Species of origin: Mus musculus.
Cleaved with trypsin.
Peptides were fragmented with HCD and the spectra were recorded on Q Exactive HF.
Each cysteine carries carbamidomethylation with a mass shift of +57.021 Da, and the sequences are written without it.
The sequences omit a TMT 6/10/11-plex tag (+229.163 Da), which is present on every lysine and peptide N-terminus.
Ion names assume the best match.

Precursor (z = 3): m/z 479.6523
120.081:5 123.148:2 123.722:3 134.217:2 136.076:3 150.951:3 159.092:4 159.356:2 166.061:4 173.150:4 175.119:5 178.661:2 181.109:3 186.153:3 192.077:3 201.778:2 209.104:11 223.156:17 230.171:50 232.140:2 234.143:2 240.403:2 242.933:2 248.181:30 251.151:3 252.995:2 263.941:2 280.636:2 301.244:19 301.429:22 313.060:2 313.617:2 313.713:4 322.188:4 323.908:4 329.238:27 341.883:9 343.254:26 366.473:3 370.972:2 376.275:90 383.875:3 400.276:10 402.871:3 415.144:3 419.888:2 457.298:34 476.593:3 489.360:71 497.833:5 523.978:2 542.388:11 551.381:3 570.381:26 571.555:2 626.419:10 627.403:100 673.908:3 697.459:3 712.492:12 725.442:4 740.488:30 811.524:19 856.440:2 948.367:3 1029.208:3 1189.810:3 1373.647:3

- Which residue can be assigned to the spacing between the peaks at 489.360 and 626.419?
  The gap comes to 137.059. The residue that fits is histidine (H), residue mass 137.059.

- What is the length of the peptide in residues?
  The peptide is 10 residues long.

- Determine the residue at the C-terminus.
  K, that is, lysine.

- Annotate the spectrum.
  - 376.275: y1+ +K
- 489.360: y2+ +I
- 626.419: y3+ +H
- 313.713: y3++
- 697.459: y4+ +A
- 329.238: b1+ +V
- 400.276: b2+ +A
- 457.298: b3+ +G
- 570.381: b4+ +L
- 627.403: b5+ +G
- 740.488: b6+ +L
- 811.524: b7+ +A
- 301.244: a1+
- 542.388: a4+
- 712.492: a6+
- 181.109: int(AH-CO)
- 209.104: int(AH)
- 223.156: int(HI-CO)
- 251.151: int(HI)
- 322.188: int(LAH)
- 230.171: intact tag

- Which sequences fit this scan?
  VAGLGLAHIK (0.99)

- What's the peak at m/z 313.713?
  m/z 313.713 represents y3++, namely the last 3 residues (HIK), charge 2+.

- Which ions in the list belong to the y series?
  y1, y2, y3 and y4.